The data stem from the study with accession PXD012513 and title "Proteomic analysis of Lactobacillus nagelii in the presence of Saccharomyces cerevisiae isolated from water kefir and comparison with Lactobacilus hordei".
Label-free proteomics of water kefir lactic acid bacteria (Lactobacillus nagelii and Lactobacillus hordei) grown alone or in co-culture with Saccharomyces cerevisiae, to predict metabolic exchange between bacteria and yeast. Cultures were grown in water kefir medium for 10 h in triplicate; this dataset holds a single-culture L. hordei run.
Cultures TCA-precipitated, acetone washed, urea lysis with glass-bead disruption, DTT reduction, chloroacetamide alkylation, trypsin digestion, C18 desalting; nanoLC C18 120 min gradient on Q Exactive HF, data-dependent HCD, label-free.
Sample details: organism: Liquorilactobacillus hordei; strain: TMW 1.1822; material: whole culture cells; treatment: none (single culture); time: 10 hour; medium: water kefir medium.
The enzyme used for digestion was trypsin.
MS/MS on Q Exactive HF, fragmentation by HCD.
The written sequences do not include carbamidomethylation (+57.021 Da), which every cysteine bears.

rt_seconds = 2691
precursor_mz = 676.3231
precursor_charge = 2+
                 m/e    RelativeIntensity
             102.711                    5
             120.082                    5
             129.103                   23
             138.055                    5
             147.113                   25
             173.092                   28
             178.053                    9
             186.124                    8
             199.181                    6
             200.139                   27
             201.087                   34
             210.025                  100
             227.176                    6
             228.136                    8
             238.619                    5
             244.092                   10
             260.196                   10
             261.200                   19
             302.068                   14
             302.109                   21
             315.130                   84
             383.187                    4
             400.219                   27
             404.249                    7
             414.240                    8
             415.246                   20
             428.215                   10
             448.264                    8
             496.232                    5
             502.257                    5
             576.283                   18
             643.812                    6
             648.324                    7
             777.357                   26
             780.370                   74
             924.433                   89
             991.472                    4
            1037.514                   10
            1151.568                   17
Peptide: AENIFEEDKEK (firm)
Modifications: none
Molecular formula: C58H90N14O23
Monoisotopic mass: 1350.6303 Da
Matched intensity: 58%
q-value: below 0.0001
Organism: Liquorilactobacillus hordei
Observed mass: 1350.632 Da
Peak labels:
mz,ion
120.082,immonium F
129.103,y1-H2O
147.113,y1
173.092,a2
200.139,int. NI-CO
201.087,b2
228.136,int. NI
244.092,int. EN
315.130,b3
400.219,a4
404.249,y3
428.215,b4
502.257,y4-NH3
576.283,y9++
648.324,y5
777.357,y6
924.433,y7
1037.514,y8
1151.568,y9